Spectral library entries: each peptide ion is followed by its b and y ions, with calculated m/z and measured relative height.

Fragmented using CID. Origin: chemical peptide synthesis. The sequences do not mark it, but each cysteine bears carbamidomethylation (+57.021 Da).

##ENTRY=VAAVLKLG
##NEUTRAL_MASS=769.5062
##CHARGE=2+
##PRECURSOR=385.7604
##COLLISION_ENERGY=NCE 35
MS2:
695.48 ... 3 b(7)
600.41 ... 100 y(6)
582.40 ... 8 b(6)
529.37 ... 15 y(5)
454.30 ... 6 b(5)
430.30 ... 25 y(4)
348.24 ... 7 b(7)++
341.22 ... 17 b(4)
317.22 ... 6 y(3)
300.71 ... 8 y(6)++
242.15 ... 10 b(3)
189.12 ... 7 y(2)
171.11 ... 34 b(2)
$$$$

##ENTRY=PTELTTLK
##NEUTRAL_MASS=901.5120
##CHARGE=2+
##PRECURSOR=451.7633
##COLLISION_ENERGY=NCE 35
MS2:
805.47 ... 59 y(7)
756.41 ... 3 b(7)
704.42 ... 100 y(6)
643.33 ... 3 b(6)
575.38 ... 29 y(5)
542.28 ... 2 b(5)
462.29 ... 13 y(4)
441.23 ... 7 b(4)
403.24 ... 2 y(7)++
361.24 ... 6 y(3)
328.15 ... 8 b(3)
260.20 ... 4 y(2)
199.11 ... 24 b(2)
147.11 ... 5 y(1)
$$$$

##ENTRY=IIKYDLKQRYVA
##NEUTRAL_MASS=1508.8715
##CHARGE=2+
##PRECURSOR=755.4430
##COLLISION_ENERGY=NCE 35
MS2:
1283.71 ... 4 y(10)
1158.70 ... 2 b(9)
1155.62 ... 16 y(9)
1002.60 ... 2 b(8)
992.55 ... 12 y(8)
877.53 ... 14 y(7)
874.54 ... 5 b(7)
764.44 ... 6 y(6)
746.44 ... 9 b(6)
710.92 ... 100 b(11)++
698.90 ... 8 y(11)++
661.39 ... 20 b(10)++
642.36 ... 24 y(10)++
636.35 ... 12 y(5)
633.36 ... 11 b(5)
579.85 ... 6 b(9)++
578.31 ... 2 y(9)++
518.33 ... 6 b(4)
508.29 ... 5 y(4)
355.27 ... 2 b(3)
$$$$

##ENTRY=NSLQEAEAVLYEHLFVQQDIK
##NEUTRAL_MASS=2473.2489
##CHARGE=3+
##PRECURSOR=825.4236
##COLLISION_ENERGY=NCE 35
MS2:
1180.61 ... 2 y(20)++
1137.09 ... 45 y(19)++
1127.62 ... 1 y(9)
1108.04 ... 3 b(19)++
1080.55 ... 100 y(18)++
1055.54 ... 2 b(10)
1016.52 ... 66 y(17)++
990.56 ... 1 y(8)
952.00 ... 38 y(16)++
942.45 ... 1 b(9)
922.46 ... 2 b(16)++
916.48 ... 19 y(15)++
877.48 ... 3 y(7)
851.96 ... 12 y(14)++
816.44 ... 8 y(13)++
799.40 ... 2 b(14)++
772.35 ... 1 b(7)
766.91 ... 11 y(12)++
730.41 ... 2 y(6)
710.37 ... 12 y(11)++
643.30 ... 1 b(6)
631.34 ... 2 y(5)
628.84 ... 2 y(10)++
572.27 ... 3 b(5)
564.31 ... 2 y(9)++
443.22 ... 2 b(4)
315.17 ... 7 b(3)
260.20 ... 2 y(2)
$$$$

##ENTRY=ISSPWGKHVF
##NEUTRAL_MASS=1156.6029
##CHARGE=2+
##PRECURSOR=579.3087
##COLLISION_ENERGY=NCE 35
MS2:
1044.53 ... 2 y(9)
992.53 ... 10 b(9)
957.49 ... 7 y(8)
893.46 ... 7 b(8)
870.46 ... 20 y(7)
773.41 ... 5 y(6)
756.40 ... 3 b(7)
628.31 ... 2 b(6)
587.33 ... 5 y(5)
571.29 ... 25 b(5)
530.31 ... 4 y(4)
522.77 ... 16 y(9)++
496.77 ... 100 b(9)++
479.25 ... 42 y(8)++
447.24 ... 18 b(8)++
435.73 ... 25 y(7)++
402.21 ... 5 y(3)
387.21 ... 11 y(6)++
385.21 ... 2 b(4)
288.16 ... 1 b(3)
265.15 ... 7 y(2)
201.12 ... 4 b(2)
166.09 ... 6 y(1)
$$$$

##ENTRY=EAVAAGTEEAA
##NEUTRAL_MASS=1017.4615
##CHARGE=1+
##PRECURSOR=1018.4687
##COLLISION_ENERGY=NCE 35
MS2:
929.42 ... 100 b(10)
858.38 ... 44 b(9)
818.39 ... 6 y(9)
729.34 ... 23 b(8)
719.32 ... 18 y(8)
648.28 ... 18 y(7)
600.30 ... 4 b(7)
577.25 ... 3 y(6)
442.23 ... 2 b(5)
$$$$

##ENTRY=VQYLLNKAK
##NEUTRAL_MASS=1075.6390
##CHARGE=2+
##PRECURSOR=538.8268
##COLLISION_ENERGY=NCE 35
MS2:
977.58 ... 1 y(8)
930.54 ... 9 b(8)
859.50 ... 2 b(7)
849.52 ... 100 y(7)
731.41 ... 1 b(6)
686.46 ... 26 y(6)
617.37 ... 2 b(5)
573.37 ... 21 y(5)
504.28 ... 5 b(4)
489.29 ... 19 y(8)++
465.77 ... 3 b(8)++
460.29 ... 11 y(4)
430.26 ... 1 b(7)++
425.26 ... 10 y(7)++
391.20 ... 18 b(3)
346.24 ... 3 y(3)
228.13 ... 31 b(2)
218.15 ... 2 y(2)
$$$$

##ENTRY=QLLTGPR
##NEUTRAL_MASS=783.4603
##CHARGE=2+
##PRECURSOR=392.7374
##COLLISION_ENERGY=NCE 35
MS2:
543.32 ... 17 y(5)
456.28 ... 2 b(4)
430.24 ... 40 y(4)
355.23 ... 3 b(3)
329.19 ... 100 y(3)
272.17 ... 17 y(2)
242.15 ... 8 b(2)
175.12 ... 1 y(1)
$$$$

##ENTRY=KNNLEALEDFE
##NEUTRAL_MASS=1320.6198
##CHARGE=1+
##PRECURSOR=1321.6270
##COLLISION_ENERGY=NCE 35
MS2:
1193.53 ... 3 y(10)
1174.57 ... 70 b(10)
1079.49 ... 2 y(9)
1027.51 ... 100 b(9)
965.45 ... 3 y(8)
912.48 ... 38 b(8)
852.36 ... 2 y(7)
783.44 ... 28 b(7)
723.32 ... 1 y(6)
670.35 ... 13 b(6)
652.28 ... 5 y(5)
599.31 ... 11 b(5)
539.20 ... 1 y(4)
470.27 ... 2 b(4)
$$$$

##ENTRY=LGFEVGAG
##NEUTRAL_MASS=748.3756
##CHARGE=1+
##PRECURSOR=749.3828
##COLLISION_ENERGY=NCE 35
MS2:
674.35 ... 100 b(7)
603.31 ... 23 b(6)
579.28 ... 3 y(6)
546.29 ... 54 b(5)
447.22 ... 18 b(4)
432.21 ... 2 y(5)
318.18 ... 2 b(3)
303.17 ... 3 y(4)
$$$$

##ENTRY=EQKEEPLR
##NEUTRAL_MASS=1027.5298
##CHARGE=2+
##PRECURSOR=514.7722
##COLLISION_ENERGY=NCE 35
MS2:
899.49 ... 4 y(7)
854.43 ... 13 b(7)
771.44 ... 31 y(6)
741.34 ... 4 b(6)
644.29 ... 25 b(5)
643.34 ... 62 y(5)
514.30 ... 4 y(4)
450.25 ... 100 y(7)++
427.72 ... 8 b(7)++
386.20 ... 71 b(3)
385.26 ... 83 y(3)
371.17 ... 4 b(6)++
322.65 ... 6 b(5)++
288.20 ... 8 y(2)
258.11 ... 13 b(2)
175.12 ... 25 y(1)
$$$$

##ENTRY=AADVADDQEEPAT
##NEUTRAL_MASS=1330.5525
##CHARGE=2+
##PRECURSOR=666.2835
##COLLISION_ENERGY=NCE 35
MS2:
1212.50 ... 12 b(12)
1141.46 ... 1 b(11)
1074.46 ... 2 y(10)
1044.41 ... 100 b(10)
975.39 ... 16 y(9)
915.37 ... 20 b(9)
904.35 ... 14 y(8)
789.33 ... 14 y(7)
786.33 ... 8 b(8)
674.30 ... 2 y(6)
658.27 ... 35 b(7)
546.24 ... 6 y(5)
543.24 ... 19 b(6)
428.21 ... 11 b(5)
417.20 ... 8 y(4)
357.18 ... 7 b(4)
288.16 ... 39 y(3)
258.11 ... 5 b(3)
$$$$

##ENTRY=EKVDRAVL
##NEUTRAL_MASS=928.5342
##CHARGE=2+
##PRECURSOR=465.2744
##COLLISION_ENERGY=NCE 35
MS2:
798.45 ... 10 b(7)
699.38 ... 7 b(6)
672.40 ... 100 y(6)
573.34 ... 43 y(5)
472.24 ... 7 b(4)
458.31 ... 20 y(4)
400.75 ... 63 y(7)++
399.73 ... 67 b(7)++
357.21 ... 17 b(3)
336.71 ... 30 y(6)++
258.14 ... 7 b(2)
231.17 ... 10 y(2)
$$$$